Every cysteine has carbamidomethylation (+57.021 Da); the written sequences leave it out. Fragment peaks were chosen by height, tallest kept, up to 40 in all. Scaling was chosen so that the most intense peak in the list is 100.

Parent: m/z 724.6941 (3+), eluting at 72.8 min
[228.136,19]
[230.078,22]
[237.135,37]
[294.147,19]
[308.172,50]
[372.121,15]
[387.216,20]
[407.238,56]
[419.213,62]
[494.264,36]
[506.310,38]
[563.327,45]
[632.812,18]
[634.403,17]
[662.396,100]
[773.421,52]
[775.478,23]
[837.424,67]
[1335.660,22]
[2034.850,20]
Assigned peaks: 662.396 = b7; 837.424 = y7; 419.213 = y7++; 407.238 = b4; 773.421 = y7-CH4SO; 308.172 = b3; 563.327 = b6; 506.310 = b5; 237.135 = b2; 494.264 = y4; 775.478 = b8; 1335.660 = b13; 230.078 = internal ND; 387.216 = y7-CH4SO++; 228.136 = internal LN; 294.147 = y2; 634.403 = a7
Proposed peptide: VHAVVGVLNDDTDPM(ox)VSLM(ox)K
ID confidence: 99%
Mods: oxidation on M15 and oxidation on M19
Molecular formula: C92H154N24O32S2
Theoretical neutral mass: 2171.0602 Da
Mass error: +0.1 ppm
Share of listed intensity explained: 93%
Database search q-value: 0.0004
Protein: 26S protease regulatory subunit 4 (BV898_11409, A0A1W0WGX4)
Position in protein: 159-178
Species: Hypsibius exemplaris
Observed mass: 2171.060 Da
Residues whose order the peaks leave open: V1-H2, N9-D13, P14-V16, S17-L18, M19-K20

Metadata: Organisms in this study: Ramazzottius varieornatus and Hypsibius exemplaris. Sample conditions: material: storage cells; treatment: starved 48 h. Enzyme: trypsin. MS2 spectra: HCD, acquired on Orbitrap Exploris 480.